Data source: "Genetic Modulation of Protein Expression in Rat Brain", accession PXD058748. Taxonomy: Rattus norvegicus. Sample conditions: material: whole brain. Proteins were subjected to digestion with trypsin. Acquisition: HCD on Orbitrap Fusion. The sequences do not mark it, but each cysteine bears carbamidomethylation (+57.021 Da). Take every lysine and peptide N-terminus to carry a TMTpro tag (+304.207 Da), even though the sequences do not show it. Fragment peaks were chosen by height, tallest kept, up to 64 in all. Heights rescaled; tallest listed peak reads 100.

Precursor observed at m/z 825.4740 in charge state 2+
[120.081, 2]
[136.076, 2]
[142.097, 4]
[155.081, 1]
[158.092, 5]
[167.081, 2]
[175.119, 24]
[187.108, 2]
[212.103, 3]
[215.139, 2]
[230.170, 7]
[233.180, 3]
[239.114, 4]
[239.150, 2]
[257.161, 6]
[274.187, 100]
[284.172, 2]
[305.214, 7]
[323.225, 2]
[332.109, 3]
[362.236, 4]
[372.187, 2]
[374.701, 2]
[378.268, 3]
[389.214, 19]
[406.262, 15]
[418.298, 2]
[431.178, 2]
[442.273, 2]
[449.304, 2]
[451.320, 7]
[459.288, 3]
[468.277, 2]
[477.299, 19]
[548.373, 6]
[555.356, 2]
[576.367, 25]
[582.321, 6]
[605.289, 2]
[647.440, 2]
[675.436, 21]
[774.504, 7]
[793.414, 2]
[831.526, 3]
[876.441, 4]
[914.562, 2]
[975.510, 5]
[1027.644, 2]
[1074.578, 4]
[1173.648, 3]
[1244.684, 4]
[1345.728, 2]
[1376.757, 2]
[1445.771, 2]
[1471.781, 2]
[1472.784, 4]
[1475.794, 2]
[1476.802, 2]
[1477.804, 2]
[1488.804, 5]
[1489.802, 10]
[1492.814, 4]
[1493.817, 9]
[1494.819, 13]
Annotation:
| m/z | ion |
|---|---|
| 175.12 | y1 |
| 274.19 | y2 |
| 389.21 | y3 |
| 605.29 | y5 |
| 876.44 | y8 |
| 975.51 | y9 |
| 1074.58 | y10 |
| 1173.65 | y11 |
| 1244.68 | y12 |
| 406.26 | b1 |
| 477.30 | b2 |
| 576.37 | b3 |
| 675.44 | b4 |
| 774.50 | b5 |
| 831.53 | b6 |
| 1376.76 | b11 |
| 158.09 | y1-NH3 |
| 257.16 | y2-NH3 |
| 372.19 | y3-NH3 |
| 459.29 | b2-H2O |
| 914.56 | b7-H2O |
| 1027.64 | b8-H2O |
| 378.27 | a1 |
| 449.30 | a2 |
| 548.37 | a3 |
| 647.44 | a4 |
| 215.14 | int(TI) |
| 332.11 | int(TDD) |
| 431.18 | int(TDDV) |
| 305.21 | intact tag |
Peptide: TAVVVGTITDDVR (0.99)
Modifications: only the fixed ones
Elemental formula: C65[13C]7H125N17[15N]2O24
Monoisotopic mass: 1648.9320 Da
Precursor error: +0.9 ppm
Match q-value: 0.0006
Observed mass: 1648.933 Da
Order not fixed by the main ion series: T7-I8, T9-D10